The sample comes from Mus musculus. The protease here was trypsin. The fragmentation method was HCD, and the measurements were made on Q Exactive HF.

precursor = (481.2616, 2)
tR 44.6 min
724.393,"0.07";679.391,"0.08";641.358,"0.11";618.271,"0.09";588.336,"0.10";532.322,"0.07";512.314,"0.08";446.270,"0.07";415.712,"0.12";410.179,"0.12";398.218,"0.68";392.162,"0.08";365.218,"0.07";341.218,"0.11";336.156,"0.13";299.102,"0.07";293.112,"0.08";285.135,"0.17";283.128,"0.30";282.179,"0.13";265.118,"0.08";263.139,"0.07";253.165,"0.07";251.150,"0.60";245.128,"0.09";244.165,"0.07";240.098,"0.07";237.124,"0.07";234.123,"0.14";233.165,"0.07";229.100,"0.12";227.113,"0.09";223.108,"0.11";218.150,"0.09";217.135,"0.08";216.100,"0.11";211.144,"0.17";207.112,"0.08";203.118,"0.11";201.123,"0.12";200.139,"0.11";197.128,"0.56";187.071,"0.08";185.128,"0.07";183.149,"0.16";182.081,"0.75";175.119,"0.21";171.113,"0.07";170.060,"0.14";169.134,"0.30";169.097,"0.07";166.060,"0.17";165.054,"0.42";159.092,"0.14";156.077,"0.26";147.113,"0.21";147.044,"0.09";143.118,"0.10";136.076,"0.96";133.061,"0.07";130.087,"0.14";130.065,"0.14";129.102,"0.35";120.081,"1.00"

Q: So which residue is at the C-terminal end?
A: It is tyrosine (Y).

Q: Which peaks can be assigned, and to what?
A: y1 = 182.081 | y2 = 283.128 | b2 = 251.150 | b3 = 398.218 | b6 = 679.391 | y2-H2O = 265.118 | y3-H2O = 336.156 | y7-H2O++ = 415.712 | int PL-CO = 183.149 | int LA = 185.128 | int PL = 211.144 | int FP-CO = 217.135 | int FP = 245.128 | int PLA = 282.179 | int HF = 285.135 | imm. F = 120.081 | imm. Y = 136.076

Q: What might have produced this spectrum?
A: IHFPLATY - 95%

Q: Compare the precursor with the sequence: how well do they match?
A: Against the calculated m/z of 481.2607, the error is +1.8 ppm.

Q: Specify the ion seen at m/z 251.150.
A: The ion b2 gives the peak at m/z 251.150; it corresponds to the first 2 residues (IH), charge 1+.

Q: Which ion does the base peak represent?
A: You are looking at imm. F at m/z 120.081, which corresponds to the immonium ion of phenylalanine.